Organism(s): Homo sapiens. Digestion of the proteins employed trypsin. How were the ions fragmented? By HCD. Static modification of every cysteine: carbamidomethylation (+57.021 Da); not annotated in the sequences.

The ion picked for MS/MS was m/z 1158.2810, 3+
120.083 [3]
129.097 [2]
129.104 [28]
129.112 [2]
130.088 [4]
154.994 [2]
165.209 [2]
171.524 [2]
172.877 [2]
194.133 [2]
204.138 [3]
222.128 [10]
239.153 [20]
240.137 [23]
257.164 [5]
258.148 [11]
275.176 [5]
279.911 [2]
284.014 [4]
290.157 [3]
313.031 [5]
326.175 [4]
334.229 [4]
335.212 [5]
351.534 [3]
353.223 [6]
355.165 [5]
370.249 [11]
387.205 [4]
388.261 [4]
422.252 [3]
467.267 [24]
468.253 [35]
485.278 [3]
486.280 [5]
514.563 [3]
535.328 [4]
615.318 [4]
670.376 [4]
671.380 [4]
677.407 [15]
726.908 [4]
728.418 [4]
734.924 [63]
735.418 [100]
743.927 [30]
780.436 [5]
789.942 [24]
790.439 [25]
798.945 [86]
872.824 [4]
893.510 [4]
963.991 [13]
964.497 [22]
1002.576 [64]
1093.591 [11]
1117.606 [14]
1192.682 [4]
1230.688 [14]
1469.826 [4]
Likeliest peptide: [Carbamyl]-ERVLCLFDVDGTLTPARQKIDPEVAAFLQK
Assignment confidence: probable
Close rivals: none
Elemental formula: C154H250N42O47S
Source protein: Phosphomannomutase 1 (PMM1, Q92871)
Residues: 12-41
Taxon: Homo sapiens
Observed mass: 3471.821 Da
Residues whose order the peaks leave open: E1-R17, Q18-K19, P22-V24, Q29-K30
Fragment ions: 275.176 y2; 388.261 y3; 535.328 y4; 677.407 y6; 1002.576 y9; 1117.606 y10; 1230.688 y11; 743.927 y13++; 129.104 y1-H2O; 130.088 y1-NH3; 257.164 y2-H2O; 258.148 y2-NH3; 370.249 y3-H2O; 671.380 y12-NH3++; 1469.826 y13-NH3; 734.924 y13-H2O++; 735.418 y13-NH3++; 326.175 internal IDP; 468.253 internal PEVAA; 485.278 internal QKID; 486.280 internal VLCL; 615.318 internal PEVAAF; 120.083 imm. F